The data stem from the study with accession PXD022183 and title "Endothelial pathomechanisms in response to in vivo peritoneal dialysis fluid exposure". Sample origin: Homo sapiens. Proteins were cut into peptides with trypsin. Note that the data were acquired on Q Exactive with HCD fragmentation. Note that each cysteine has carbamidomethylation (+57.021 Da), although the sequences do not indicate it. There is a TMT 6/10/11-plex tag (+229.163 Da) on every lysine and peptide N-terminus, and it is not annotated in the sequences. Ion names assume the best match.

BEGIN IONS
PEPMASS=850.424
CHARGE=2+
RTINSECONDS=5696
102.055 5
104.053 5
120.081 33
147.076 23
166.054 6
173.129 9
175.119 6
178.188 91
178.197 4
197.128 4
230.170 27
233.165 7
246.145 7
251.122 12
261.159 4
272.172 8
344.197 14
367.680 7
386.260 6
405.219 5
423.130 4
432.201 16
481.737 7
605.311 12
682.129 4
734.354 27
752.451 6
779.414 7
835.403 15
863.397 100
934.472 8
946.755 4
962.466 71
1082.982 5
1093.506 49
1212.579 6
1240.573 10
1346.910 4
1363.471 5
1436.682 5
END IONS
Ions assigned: 147.08 y1, 246.15 y2, 605.31 b4, 734.35 b5, 863.40 b6, 962.47 b7, 1093.51 b8, 1240.57 b9, 835.40 a6, 934.47 a7, 1212.58 a9, 233.17 internal FL-CO, 261.16 internal FL, 102.06 imm(E), 104.05 imm(M), 120.08 imm(F), 230.17 cleaved tag
Peptide call: SSSNEEVMFLTVQ (0.99)
PTMs: only the fixed ones
Molecular formula: C70[13C]4H119N16[15N]O26S
Monoisotopic mass: 1698.8337 Da
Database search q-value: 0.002
Neutral mass: 1698.833 Da
Cleavage: one end was not made by the enzyme
Order not fixed by the main ion series: S1-N4, L10-T11